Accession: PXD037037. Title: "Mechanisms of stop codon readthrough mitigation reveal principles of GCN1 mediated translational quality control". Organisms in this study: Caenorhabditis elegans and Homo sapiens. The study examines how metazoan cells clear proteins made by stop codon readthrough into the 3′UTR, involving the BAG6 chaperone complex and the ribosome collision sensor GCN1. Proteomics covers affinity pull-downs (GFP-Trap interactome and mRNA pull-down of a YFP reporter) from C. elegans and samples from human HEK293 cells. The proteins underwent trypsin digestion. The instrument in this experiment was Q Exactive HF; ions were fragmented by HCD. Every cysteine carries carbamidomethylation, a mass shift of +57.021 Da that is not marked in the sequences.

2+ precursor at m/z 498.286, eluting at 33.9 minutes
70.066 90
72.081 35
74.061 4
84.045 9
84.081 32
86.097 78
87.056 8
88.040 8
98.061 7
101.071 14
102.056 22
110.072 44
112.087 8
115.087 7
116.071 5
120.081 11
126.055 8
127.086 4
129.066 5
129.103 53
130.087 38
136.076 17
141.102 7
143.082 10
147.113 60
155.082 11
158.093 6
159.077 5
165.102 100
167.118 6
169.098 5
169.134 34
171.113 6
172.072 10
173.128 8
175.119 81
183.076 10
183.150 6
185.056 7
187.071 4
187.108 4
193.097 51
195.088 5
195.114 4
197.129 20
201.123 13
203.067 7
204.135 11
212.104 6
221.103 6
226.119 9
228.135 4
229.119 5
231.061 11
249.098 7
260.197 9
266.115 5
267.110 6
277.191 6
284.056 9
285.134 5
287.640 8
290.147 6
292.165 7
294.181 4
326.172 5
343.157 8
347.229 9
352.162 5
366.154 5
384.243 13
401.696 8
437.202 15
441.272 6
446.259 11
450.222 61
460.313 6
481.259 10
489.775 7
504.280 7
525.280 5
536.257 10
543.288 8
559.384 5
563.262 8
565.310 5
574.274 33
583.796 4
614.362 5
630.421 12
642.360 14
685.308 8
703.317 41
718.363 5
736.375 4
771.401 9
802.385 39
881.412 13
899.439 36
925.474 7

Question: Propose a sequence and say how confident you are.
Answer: NGGHAVISIK
Confidence: 0.99

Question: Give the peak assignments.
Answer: immonium V at 72.081; immonium K-17 at 84.081; immonium L/I at 86.097; a1 at 87.056; immonium H at 110.072; y1-18 at 129.103; y1-17 at 130.087; y1 at 147.113; b2 at 172.072; y2 at 260.197; y3 at 347.229; b4 at 366.154; y7^2 at 384.243; y4 at 460.313; parent-17^2 at 489.775; b6 at 536.257; y5 at 559.384; y6 at 630.421; b8-18 at 718.363; b8 at 736.375

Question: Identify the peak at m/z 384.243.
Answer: m/z 384.243 = y7^2; the last 7 residues (HAVISIK), charge 2+.

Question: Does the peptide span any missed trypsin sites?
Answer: None.

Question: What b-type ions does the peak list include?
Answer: b2, b4, b6 and b8.

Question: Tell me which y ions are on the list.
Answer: y1, y2, y3, y4, y5, y6 and y7.